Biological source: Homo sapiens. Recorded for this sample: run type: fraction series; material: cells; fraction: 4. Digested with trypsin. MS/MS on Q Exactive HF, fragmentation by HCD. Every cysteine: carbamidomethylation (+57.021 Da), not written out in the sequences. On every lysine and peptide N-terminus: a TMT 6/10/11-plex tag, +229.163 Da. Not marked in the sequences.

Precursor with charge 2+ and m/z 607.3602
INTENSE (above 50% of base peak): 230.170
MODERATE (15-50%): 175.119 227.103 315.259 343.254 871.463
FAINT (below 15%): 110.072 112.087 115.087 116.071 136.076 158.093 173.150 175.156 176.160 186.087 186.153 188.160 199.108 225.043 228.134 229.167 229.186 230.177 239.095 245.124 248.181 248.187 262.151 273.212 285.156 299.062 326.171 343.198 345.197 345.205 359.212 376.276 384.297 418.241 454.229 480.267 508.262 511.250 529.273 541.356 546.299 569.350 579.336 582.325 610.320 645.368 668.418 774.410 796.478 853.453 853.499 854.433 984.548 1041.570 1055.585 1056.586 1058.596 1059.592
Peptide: LPEVQGVSR
Chance of being right: 0.99
Modified residues: only the fixed ones | Elemental formula: C50[13C]4H93N14[15N]O16 | Precursor mass error: +2.4 ppm | Cleavages seen: 8 of 8 | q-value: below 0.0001 | Species: Homo sapiens | Precursor neutral mass: 1212.706 Da | Order not fixed by the main ion series: none
Identified fragments: 112.087 = imm. R-NH3 | 158.093 = y1-NH3 | 175.119 = y1 | 230.170 = whole tag | 245.124 = y2-NH3 | 262.151 = y2 | 285.156 = internal VQG | 315.259 = a1 | 326.171 = internal PEV | 343.254 = b1 | 418.241 = y4 | 454.229 = internal PEVQ | 511.250 = internal PEVQG | 529.273 = y5-NH3 | 541.356 = a3 | 546.299 = y5 | 569.350 = b3 | 610.320 = internal PEVQGV | 645.368 = y6 | 668.418 = b4 | 774.410 = y7 | 796.478 = b5 | 853.453 = y8-H2O | 853.499 = b6 | 854.433 = y8-NH3 | 871.463 = y8